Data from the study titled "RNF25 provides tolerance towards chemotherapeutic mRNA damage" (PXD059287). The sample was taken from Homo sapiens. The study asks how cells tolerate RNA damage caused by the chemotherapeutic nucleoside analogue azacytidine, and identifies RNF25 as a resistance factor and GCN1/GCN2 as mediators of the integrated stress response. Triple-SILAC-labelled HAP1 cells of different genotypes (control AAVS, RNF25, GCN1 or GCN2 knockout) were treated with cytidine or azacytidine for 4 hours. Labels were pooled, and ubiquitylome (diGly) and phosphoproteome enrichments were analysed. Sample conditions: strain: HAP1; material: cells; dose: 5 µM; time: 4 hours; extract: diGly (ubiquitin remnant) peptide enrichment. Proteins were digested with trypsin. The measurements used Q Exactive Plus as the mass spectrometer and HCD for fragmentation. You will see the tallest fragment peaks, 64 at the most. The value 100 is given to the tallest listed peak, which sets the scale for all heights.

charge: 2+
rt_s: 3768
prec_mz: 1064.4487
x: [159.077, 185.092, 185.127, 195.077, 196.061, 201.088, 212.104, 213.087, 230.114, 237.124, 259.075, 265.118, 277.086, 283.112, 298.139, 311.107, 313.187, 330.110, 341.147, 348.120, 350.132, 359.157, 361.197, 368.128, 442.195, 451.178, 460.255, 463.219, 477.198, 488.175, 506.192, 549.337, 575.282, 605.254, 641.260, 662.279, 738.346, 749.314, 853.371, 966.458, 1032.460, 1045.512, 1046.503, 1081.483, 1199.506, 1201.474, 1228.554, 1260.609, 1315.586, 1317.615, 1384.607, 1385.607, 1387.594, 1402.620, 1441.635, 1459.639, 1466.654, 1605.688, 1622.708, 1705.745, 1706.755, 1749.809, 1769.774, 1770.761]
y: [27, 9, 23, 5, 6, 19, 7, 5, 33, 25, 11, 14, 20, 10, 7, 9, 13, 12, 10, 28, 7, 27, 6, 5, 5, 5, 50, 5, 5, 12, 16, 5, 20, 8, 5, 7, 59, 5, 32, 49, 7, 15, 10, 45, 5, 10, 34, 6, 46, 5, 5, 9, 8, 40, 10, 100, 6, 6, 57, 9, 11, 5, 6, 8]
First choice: SAAEM[Oxidation]YGSSFDLDYDFQR[Label:13C(6)15N(4)]
Conf.: 99%
Share of listed intensity explained: 80%
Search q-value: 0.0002
Protein match: Isoform C1 of Heterogeneous nuclear ribonucleoproteins C1/C2 (HNRNPC, P07910-2)
Taxon: Homo sapiens
Neutral mass: 2126.883 Da
Matched peaks: 185.127 [y1] | 313.187 [y2] | 460.255 [y3] | 575.282 [y4] | 738.346 [y5] | 853.371 [y6] | 966.458 [y7] | 1081.483 [y8] | 1228.554 [y9] | 1315.586 [y10] | 1402.620 [y11] | 1459.639 [y12] | 1622.708 [y13] | 159.077 [b2] | 230.114 [b3] | 359.157 [b4] | 506.192 [b5] | 1384.607 [y11-H2O] | 1441.635 [y12-H2O] | 1605.688 [y13-NH3] | 1705.745 [y14-CH4SO] | 212.104 [b3-H2O] | 341.147 [b4-H2O] | 442.195 [b5-CH4SO] | 605.254 [b6-CH4SO] | 662.279 [b7-CH4SO] | 749.314 [b8-CH4SO] | 201.088 [internal AE] | 259.075 [internal EM[Oxidation]-H2O] | 277.086 [internal EM[Oxidation]] | 283.112 [internal M[Oxidation]Y-CO] | 311.107 [internal M[Oxidation]Y] | 330.110 [internal AEM[Oxidation]-H2O] | 348.120 [internal AEM[Oxidation]] | 368.128 [internal M[Oxidation]YG] | 463.219 [internal SFDL] | 1706.755 [y14-CH4SO 13C]